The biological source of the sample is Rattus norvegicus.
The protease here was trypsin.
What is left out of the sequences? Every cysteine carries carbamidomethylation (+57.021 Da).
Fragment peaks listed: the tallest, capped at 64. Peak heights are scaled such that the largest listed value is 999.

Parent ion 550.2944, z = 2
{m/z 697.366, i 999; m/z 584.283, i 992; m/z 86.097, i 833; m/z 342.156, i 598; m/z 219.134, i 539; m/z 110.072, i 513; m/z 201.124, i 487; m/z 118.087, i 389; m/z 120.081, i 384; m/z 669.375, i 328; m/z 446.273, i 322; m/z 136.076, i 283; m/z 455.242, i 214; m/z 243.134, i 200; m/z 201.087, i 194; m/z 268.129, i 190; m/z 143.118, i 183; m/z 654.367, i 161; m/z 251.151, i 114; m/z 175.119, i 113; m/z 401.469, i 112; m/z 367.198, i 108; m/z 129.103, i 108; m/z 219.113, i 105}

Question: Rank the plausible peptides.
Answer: FGHLEIPSTV (confidence 99%)

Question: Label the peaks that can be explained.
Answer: 86.10 -> imm L/I | 110.07 -> imm H | 118.09 -> y_1 | 120.08 -> imm F | 201.12 -> y_2-H2O | 219.13 -> y_2 | 243.13 -> internal-LE | 251.15 -> internal-HL | 342.16 -> b_3 | 455.24 -> b_4 | 584.28 -> b_5 | 669.38 -> a_6 | 697.37 -> b_6

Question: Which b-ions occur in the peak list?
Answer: b3, b4, b5 and b6.

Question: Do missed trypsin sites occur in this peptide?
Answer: No missed cleavages.